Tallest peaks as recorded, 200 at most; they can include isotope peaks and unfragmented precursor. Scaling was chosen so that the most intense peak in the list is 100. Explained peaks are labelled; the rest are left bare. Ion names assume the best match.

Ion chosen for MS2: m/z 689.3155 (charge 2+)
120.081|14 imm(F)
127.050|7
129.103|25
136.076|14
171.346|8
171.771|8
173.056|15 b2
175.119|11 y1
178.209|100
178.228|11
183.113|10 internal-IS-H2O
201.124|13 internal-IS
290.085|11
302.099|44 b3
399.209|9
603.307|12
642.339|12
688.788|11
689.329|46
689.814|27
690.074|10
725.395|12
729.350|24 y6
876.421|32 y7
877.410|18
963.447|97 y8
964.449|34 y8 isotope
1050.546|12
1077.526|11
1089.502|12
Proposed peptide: GDEISFSC[Carbamidomethyl]HGIR [99%]
Mods: carbamidomethylation on C8 | Molecular formula: C57H88N18O20S | Calculated mass: 1376.6143 Da | Error: +1.6 ppm | Explained intensity: 44% | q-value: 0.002 | Specificity: one end was not made by the enzyme

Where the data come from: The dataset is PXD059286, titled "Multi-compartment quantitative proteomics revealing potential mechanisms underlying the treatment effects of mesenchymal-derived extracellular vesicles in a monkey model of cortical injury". Organism: Macaca mulatta. The sample: material: depleted plasma; health: cortical injury of primary motor cortex; time: 14 days after injury (before second infusion). enzyme=trypsin. Data were collected with HCD fragmentation on Orbitrap Fusion Lumos.